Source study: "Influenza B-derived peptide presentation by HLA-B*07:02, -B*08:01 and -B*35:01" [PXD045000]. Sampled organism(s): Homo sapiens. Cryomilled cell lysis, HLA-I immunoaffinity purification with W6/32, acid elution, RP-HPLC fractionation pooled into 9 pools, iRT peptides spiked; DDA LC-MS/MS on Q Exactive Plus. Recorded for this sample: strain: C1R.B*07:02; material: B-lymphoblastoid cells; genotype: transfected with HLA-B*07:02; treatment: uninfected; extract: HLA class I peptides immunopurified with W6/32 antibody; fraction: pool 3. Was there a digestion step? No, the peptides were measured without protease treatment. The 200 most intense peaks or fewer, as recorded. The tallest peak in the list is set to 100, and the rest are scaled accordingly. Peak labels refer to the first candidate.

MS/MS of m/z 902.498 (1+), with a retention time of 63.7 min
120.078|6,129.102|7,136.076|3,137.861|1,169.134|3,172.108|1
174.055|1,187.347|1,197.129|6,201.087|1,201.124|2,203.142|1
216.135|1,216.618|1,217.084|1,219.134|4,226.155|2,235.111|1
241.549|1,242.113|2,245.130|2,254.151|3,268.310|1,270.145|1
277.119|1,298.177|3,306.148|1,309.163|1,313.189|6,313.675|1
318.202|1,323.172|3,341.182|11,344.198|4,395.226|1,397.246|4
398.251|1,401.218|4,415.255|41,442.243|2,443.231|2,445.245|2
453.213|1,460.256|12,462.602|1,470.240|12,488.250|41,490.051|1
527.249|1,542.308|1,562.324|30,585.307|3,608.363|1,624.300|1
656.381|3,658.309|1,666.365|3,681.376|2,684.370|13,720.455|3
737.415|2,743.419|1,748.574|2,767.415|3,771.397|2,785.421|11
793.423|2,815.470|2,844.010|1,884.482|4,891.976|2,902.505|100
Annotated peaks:
- 219.134: y2 +TV
- 318.202: y3 +V
- 415.255: y4 +P
- 562.324: y5 +F
- 815.470: y8 +PGV
- 242.113: b3 +SPG
- 341.182: b4 +V
- 488.250: b5 +F
- 585.307: b6 +P
- 684.370: b7 +V
- 785.421: b8 +T
- 201.124: y2-H2O
- 397.246: y4-H2O
- 323.172: b4-H2O
- 470.240: b5-H2O
- 666.365: b7-H2O
- 767.415: b8-H2O
- 313.189: a4
- 460.256: a5
- 656.381: a7
- 884.482: prec-H2O
- 169.134: internal PV-CO
- 197.129: internal PV
- 245.130: internal FP
- 254.151: internal PGV
- 298.177: internal PVT
- 344.198: internal VFP
- 401.218: internal PGVF
- 445.245: internal FPVT
- 120.078: F immonium
- 398.251: y4-H2O isotope
Ranked matches: {"SPGVFPVTV": "very strong, 99%"}
Modified residues: none | Molecular formula: C43H67N9O12 | Monoisotopic mass: 901.4909 Da | Share of listed intensity explained: 61% | Neutral mass: 901.491 Da